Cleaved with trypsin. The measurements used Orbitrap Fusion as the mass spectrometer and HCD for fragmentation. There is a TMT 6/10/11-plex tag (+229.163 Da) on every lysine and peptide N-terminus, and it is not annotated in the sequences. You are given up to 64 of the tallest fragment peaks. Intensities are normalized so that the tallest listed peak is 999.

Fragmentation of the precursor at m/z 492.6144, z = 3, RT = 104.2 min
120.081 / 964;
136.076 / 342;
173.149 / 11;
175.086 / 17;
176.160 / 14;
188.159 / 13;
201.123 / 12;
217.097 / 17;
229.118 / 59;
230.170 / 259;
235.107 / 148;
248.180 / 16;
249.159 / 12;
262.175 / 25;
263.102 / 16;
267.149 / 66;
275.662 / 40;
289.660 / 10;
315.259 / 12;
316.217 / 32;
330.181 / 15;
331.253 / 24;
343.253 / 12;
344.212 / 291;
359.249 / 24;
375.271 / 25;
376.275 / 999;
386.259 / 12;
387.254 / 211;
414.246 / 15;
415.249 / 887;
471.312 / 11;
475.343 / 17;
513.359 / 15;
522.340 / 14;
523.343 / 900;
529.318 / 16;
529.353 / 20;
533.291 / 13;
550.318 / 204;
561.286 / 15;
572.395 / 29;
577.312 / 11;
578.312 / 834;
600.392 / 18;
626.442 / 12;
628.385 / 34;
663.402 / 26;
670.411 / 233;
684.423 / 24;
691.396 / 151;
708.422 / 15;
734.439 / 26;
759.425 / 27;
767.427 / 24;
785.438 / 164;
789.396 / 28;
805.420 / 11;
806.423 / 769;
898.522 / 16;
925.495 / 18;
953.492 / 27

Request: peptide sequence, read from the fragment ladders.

The neutral mass calculated from the precursor m/z 492.6144 and charge 3+ is 1474.821 Da.

y series read C-terminus first; origin at water plus a proton (19.018):
y1 376.275: +357.257 = K(+229.16)
y2 523.343: +147.068 = F
y3 670.411: +147.068 = F
y4 785.438: +115.027 = D
y5 898.522: +113.084 = L/I
Last y ion to whole peptide (MH+): 577.31 = an unresolved gap

Beginning at a proton (1.007), read the b ions from the N-terminus:
b1 344.212: +343.205 = N with the terminal +229.16
b2 415.249: +71.037 = A
b3 578.312: +163.063 = Y
b4 691.396: +113.084 = L/I
b5 806.423: +115.027 = D
b6 953.492: +147.069 = F
Last b ion to MH+ minus water: 504.33 = perhaps F + K(+229.16) (order unknown)

The match is the peptide NAYLDFFK. Its calculated mass is 1474.823 Da. The steps do not tell L from I, so the letters chosen there are not shown by the ladders.

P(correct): 0.99
Peak identities: immonium F = 120.081, immonium Y = 136.076, int(LD-CO) = 201.123, int(LD) = 229.118, tag ion = 230.170, int(AY) = 235.107, y2++ = 262.175, int(DF) = 263.102, a1 = 316.217, b1 = 344.212, y1-NH3 = 359.249, y1 = 376.275, a2 = 387.254, b2 = 415.249, y2 = 523.343, a3 = 550.318, b3-NH3 = 561.286, b3 = 578.312, a4 = 663.402, y3 = 670.411, b4 = 691.396, y4-H2O = 767.427, y4 = 785.438, b5-NH3 = 789.396, b5 = 806.423, y5 = 898.522, a6 = 925.495, b6 = 953.492